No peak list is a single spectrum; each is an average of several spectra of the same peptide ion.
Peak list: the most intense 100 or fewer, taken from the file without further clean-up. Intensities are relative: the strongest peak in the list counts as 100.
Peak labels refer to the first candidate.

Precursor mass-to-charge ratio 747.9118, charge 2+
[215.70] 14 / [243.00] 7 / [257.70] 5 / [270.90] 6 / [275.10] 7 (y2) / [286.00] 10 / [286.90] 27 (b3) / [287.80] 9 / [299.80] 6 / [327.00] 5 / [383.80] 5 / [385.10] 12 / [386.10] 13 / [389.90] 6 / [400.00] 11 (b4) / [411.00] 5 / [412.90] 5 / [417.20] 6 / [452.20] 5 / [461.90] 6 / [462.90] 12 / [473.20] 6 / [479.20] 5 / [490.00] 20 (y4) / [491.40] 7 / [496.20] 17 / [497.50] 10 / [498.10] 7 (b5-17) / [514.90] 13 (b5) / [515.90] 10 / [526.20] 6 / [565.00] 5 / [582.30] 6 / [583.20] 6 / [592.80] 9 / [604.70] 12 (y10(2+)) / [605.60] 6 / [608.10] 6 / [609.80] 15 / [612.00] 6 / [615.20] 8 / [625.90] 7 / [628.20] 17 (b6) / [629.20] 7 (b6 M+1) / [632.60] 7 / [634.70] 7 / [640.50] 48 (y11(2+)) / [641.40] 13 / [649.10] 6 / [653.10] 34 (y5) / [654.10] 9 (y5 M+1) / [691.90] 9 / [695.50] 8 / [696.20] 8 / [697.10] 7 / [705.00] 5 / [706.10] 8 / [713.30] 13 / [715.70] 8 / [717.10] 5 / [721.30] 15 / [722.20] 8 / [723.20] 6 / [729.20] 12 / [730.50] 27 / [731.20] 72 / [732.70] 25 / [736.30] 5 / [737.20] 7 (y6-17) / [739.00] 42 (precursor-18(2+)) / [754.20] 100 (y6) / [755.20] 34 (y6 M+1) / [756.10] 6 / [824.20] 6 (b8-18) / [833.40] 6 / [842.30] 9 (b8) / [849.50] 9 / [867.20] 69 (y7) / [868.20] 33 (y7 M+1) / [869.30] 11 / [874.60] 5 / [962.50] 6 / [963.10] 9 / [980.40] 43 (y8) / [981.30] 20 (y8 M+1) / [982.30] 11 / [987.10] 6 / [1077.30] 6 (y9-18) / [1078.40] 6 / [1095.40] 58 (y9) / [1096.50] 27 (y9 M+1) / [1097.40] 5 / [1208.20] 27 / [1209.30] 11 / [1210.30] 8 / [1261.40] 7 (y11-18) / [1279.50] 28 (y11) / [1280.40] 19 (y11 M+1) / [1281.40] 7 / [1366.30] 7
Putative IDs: {"SQALDILTYTNKK": "high"}
Formula: C66H111N17O22 | Bonds covered: 9 of 12 | Order not shown by the fragments: S1-Q2, T10-N11

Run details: Species sampled: Escherichia coli. Fragmentation was carried out by CID. Expect fragment mass errors of up to 0.5 m/z.